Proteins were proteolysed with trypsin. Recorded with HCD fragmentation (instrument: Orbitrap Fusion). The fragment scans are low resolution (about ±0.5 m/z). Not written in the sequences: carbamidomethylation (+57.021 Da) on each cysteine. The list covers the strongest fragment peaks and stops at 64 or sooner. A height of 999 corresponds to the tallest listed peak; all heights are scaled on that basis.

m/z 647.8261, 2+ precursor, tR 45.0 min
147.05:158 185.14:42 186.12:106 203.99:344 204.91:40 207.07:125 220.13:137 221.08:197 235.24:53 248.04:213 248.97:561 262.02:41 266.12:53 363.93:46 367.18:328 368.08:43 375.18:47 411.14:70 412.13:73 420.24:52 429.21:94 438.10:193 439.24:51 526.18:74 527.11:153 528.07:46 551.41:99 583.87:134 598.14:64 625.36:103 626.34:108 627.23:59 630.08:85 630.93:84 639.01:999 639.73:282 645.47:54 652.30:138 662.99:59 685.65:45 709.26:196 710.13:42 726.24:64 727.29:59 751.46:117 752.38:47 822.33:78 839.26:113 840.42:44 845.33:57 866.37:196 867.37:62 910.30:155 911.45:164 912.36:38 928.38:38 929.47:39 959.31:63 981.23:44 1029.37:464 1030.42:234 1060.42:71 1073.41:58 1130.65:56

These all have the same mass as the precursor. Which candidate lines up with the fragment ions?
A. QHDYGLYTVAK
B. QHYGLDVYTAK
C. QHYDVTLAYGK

C.

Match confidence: 99%
Peak annotations: y1 = 147.05; y2-H2O = 186.12; y2 = 203.99; b2-H2O = 248.04; b2-NH3 = 248.97; b2 = 266.12; y3 = 367.18; y3 isotope = 368.08; b3-H2O = 411.14; b3-NH3 = 412.13; b3 = 429.21; y4 = 438.10; y4 isotope = 439.24; b4-H2O = 526.18; b4-NH3 = 527.11; b4-NH3 isotope = 528.07; y5 = 551.41; y10++ = 583.87; b5-H2O = 625.36; b5-NH3 = 626.34; p-H2O++ = 639.01; y6 = 652.30; b6-H2O = 726.24; y7 = 751.46; y7 isotope = 752.38; b7-H2O = 839.26; y8 = 866.37; y8 isotope = 867.37; b8-H2O = 910.30; b8-NH3 = 911.45; b8-NH3 isotope = 912.36; b8 = 928.38; y9 = 1029.37; y9 isotope = 1030.42; b9-H2O = 1073.41